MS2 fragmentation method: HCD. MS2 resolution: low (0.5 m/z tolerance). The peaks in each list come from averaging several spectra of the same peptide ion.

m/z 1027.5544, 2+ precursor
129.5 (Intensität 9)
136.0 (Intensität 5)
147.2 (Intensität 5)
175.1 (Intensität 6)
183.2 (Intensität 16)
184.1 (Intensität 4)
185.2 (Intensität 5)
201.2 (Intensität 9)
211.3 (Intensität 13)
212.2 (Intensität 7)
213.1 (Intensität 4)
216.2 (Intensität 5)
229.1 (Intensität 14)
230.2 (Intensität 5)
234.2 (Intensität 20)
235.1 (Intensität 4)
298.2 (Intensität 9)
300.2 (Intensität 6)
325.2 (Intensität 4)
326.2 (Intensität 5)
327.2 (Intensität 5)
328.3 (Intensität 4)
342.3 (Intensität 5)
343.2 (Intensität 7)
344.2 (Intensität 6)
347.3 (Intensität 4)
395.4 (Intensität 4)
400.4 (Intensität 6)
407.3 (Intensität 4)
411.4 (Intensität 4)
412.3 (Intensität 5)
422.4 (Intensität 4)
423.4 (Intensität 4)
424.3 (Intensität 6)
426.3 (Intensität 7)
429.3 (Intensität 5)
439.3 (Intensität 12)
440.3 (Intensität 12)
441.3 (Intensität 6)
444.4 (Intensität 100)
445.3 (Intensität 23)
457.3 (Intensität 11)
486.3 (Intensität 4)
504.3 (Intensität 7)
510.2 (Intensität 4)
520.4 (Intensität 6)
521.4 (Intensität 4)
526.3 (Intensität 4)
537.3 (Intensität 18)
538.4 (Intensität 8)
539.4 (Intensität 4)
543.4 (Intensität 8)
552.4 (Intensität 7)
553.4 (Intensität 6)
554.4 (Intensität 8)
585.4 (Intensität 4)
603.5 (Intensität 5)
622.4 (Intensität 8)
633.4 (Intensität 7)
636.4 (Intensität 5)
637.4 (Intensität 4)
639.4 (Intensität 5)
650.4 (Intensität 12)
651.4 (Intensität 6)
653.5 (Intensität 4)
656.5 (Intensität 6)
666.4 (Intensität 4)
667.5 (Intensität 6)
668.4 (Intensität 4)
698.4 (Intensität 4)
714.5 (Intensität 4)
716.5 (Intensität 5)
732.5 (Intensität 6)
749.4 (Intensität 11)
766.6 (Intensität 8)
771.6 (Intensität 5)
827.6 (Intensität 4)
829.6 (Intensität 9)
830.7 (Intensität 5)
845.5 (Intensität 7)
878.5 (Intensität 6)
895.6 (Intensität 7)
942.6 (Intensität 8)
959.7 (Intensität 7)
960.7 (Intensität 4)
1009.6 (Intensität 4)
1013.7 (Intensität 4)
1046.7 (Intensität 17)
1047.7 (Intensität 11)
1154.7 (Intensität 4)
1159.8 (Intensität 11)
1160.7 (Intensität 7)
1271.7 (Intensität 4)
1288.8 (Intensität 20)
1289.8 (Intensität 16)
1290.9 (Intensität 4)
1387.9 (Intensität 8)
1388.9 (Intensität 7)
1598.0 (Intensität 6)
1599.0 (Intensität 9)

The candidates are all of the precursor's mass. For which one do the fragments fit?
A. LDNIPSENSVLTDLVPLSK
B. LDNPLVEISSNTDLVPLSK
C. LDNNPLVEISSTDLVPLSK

C
Ion matches (b and y): 11 for A, 14 for B and 20 for C.

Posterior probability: 0.99
Peak identities: y1+ at 147.2; y2+ at 234.2; y3+ at 347.3; y4+ at 444.4; y5+ at 543.4; y6+ at 656.5; y7+ at 771.6; y9+ at 959.7; y10+ at 1046.7; y11+ at 1159.8; y12+ at 1288.8; y13+ at 1387.9; y15+ at 1598.0; b2+ at 229.1; b3+ at 343.2; b4+ at 457.3; b5+ at 554.4; b6+ at 667.5; b7+ at 766.6; b8+ at 895.6; y2-H2O+ at 216.2; y4-H2O+ at 426.3; y9-NH3+ at 942.6; y12-NH3+ at 1271.7; b2-H2O+ at 211.3; b3-H2O+ at 325.2; b3-NH3+ at 326.2; b4-H2O+ at 439.3; b5-NH3+ at 537.3; b6-NH3+ at 650.4; b7-NH3+ at 749.4; b8-NH3+ at 878.5; a2+ at 201.2; a4+ at 429.3; a11+ at 1154.7; y4+ M+1 at 445.3; b5-NH3+ M+1 at 538.4; b6-NH3+ M+1 at 651.4; y9+ M+1 at 960.7; y10+ M+1 at 1047.7; y11+ M+1 at 1160.7; y12+ M+1 at 1289.8; y13+ M+1 at 1388.9